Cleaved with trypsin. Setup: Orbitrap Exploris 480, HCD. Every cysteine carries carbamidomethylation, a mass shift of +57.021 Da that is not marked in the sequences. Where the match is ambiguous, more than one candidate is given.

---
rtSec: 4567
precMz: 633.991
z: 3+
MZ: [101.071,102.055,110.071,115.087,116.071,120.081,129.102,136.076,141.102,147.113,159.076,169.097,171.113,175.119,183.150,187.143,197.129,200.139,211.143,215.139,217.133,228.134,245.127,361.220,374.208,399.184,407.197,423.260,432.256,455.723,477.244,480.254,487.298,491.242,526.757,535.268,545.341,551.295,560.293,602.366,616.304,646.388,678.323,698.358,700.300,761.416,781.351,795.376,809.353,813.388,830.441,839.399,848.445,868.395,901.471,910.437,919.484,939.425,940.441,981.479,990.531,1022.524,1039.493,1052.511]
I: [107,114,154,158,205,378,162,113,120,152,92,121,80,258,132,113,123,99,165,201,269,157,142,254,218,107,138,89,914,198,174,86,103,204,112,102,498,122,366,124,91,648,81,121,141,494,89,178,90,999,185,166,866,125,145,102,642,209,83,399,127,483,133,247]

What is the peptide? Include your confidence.
LGATHAFDPAASDTIASVR, very high

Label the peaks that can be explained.
imm H 110.071, imm F 120.081, int(PA-CO) 141.102, int(AS) 159.076, int(PA) 169.097, b2 171.113, y1 175.119, int(TI-CO) 187.143, int(TI-H2O) 197.129, int(TI) 215.139, y3 361.220, b8++ 407.197, y4 432.256, b9++ 455.723, b5 480.254, b10++ 491.242, b11++ 526.757, y5 545.341, b6 551.295, y6 646.388, b14++ 678.323, b7 698.358, y7 761.416, b8-H2O 795.376, b8 813.388, y8-H2O 830.441, y8 848.445, y9-H2O 901.471, b9 910.437, y9 919.484, b10 981.479, y10 990.531, b11 1052.511